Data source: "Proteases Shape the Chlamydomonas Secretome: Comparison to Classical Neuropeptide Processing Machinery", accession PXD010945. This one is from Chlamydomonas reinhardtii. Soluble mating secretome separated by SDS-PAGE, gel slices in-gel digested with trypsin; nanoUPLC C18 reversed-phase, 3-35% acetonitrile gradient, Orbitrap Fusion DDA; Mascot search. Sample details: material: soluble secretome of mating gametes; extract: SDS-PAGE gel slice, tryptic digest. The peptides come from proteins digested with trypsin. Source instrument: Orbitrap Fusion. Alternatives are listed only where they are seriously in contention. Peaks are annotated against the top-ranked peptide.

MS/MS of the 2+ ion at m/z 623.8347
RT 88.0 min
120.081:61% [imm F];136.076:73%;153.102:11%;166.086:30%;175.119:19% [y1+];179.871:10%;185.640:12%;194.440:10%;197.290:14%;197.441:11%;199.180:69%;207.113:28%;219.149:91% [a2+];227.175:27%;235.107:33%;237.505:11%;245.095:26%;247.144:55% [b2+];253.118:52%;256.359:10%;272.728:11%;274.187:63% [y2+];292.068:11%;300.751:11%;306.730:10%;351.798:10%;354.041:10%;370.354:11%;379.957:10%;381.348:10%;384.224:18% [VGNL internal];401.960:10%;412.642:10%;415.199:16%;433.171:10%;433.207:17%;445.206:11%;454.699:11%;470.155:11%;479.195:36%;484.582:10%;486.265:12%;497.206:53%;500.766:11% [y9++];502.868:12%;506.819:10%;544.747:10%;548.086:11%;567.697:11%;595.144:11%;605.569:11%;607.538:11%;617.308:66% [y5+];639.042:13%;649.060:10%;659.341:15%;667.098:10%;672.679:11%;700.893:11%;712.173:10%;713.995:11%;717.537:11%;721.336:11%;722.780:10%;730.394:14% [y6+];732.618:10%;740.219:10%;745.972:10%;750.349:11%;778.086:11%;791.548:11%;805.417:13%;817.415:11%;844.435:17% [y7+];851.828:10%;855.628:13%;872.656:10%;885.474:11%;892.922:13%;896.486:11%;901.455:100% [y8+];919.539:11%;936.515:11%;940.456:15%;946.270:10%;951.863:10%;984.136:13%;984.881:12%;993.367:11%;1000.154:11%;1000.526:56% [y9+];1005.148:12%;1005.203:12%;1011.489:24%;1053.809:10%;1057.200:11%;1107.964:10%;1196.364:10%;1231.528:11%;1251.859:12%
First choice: VFVGNLPMDVR (99%)
Mods: none | Error: +0.7 ppm | Matched intensity: 30% | Bond coverage: 7 of 10 | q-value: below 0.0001 | Source protein: RRM domain-containing protein (CHLRE_01g026450v5, A8HQ72) | Location: 6-16 | Protein's organism: Chlamydomonas reinhardtii